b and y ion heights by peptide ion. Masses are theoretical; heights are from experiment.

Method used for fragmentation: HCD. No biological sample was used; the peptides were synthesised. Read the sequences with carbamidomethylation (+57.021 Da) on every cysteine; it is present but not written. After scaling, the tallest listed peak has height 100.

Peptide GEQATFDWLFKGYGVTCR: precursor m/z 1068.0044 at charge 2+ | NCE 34
175.119 27 y1+
187.071 15 b2+
315.130 36 b3+
386.167 10 b4+
436.197 16 y3+
487.215 10 b5+
592.287 36 y5+
693.853 12 y11++
749.310 9 b7+
812.372 89 y7+
824.901 9 y13++
875.424 13 y14++
910.943 10 y15++
940.467 51 y8+
974.972 12 y16++
1087.535 100 y9+
1200.619 49 y10+
1386.699 47 y11+
1648.794 38 y13+
1749.842 22 y14+

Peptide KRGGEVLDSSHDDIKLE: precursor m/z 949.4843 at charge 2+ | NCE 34
148.060 2 y1+
261.145 3 y2+
285.203 3 b2+
389.239 17 y3+
502.324 4 y4+
528.289 6 b5+
583.799 6 b11++
617.350 1 y5+
627.357 3 b6+
641.313 20 b12++
698.826 100 b13++
732.377 5 y6+
740.441 6 b7+
755.368 27 b14++
819.416 21 b15++
855.468 28 b8+
875.958 17 b16++
885.437 4 y16++
942.500 4 b9+
1029.532 5 b10+
1166.591 3 b11+
1281.618 5 b12+
1396.645 8 b13+
1509.729 1 b14+

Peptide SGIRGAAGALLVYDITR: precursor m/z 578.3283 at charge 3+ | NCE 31
175.119 6 y1+
276.167 4 y2+
335.685 2 b8++
371.204 13 b9++
383.708 3 y6++
389.251 23 y3+
414.246 2 b4+
427.746 14 b10++
484.288 5 b11++
504.278 27 y4+
533.822 1 b12++
542.305 1 b6+
613.342 2 b7+
667.341 100 y5+
670.363 9 b8+
741.400 67 b9+
766.409 77 y6+
854.484 90 b10+
879.493 32 y7+
967.568 32 b11+
992.578 3 y8+
1066.637 4 b12+

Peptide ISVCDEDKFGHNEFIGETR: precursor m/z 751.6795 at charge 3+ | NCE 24
175.119 40 y1+
201.123 49 b2+
462.231 14 y4+
575.249 12 b5+
575.315 12 y5+
644.785 16 b11++
701.806 20 b12++
717.860 18 y12++
722.383 13 y6+
766.328 28 b13++
839.895 29 y14++
896.404 17 b15++
897.408 42 y15++
965.469 22 y8+
977.423 100 y16++
1026.958 37 y17++
1070.474 46 y18++
1102.528 14 y9+
1159.549 23 y10+

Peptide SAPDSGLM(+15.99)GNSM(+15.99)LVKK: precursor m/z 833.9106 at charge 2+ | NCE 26
147.113 2 y1+
159.076 1 b2+
256.129 1 b3+
275.208 7 y2+
374.276 2 y3+
576.809 1 y10++
605.320 2 y11++
628.294 2 b7+
634.396 1 y5+
648.836 14 y12++
721.428 1 y6+
754.876 100 y14++
775.329 2 b8+
790.395 4 y15++
892.492 7 y8+
1039.527 5 y9+
1152.612 2 y10+
1209.633 3 y11+
1296.665 1 y12+
1392.613 2 b14+
1411.692 1 y13+
1508.745 1 y14+

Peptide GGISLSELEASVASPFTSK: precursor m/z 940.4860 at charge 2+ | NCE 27
147.113 7 y1+
228.134 9 b3+
234.145 19 y2+
315.166 29 b4+
335.193 21 y3+
428.250 20 b5+
482.261 7 y4+
515.282 8 b6+
579.314 100 y5+
644.325 18 b7+
666.346 76 y6+
737.383 78 y7+
757.409 13 b8+
836.451 37 y8+
886.452 15 b9+
923.483 69 y9+
957.489 19 b10+
994.520 82 y10+
1044.521 6 b11+
1123.563 82 y11+
1214.626 5 b13+
1236.647 51 y12+
1301.658 5 b14+
1365.690 33 y13+
1452.722 60 y14+
1565.806 9 y15+

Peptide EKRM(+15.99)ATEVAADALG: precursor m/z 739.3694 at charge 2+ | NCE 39
189.123 87 y2+
260.160 12 y3+
414.246 26 b3+
431.708 95 b7++
481.242 96 b8++
516.761 65 b9++
517.262 22 y6+
552.279 34 b10++
609.793 100 b11++
632.318 21 b5+
733.366 21 b6+
862.409 99 b7+
961.477 52 b8+
1032.514 24 b9+
1103.551 13 b10+
1218.578 38 b11+

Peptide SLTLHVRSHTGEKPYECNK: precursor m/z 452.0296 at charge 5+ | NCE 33
131.081 9 y2++
147.113 56 y1+
201.123 48 b2+
261.156 18 y2+
405.676 48 y6++
421.186 26 y3+
469.724 15 y7++
550.229 25 y4+
562.756 12 y9++
568.942 42 y14+++
614.629 100 y15+++
652.323 16 y16+++
686.006 11 y17+++
713.292 31 y5+
810.345 84 y6+

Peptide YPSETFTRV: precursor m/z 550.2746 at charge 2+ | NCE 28
118.086 1 y1+
261.123 13 b2+
274.187 1 y2+
348.155 3 b3+
375.235 3 y3+
420.217 1 y7++
468.743 100 y8++
477.198 3 b4+
491.735 2 b8++
522.303 8 y4+
578.246 1 b5+
623.351 20 y5+
752.394 16 y6+
839.426 64 y7+
936.479 21 y8+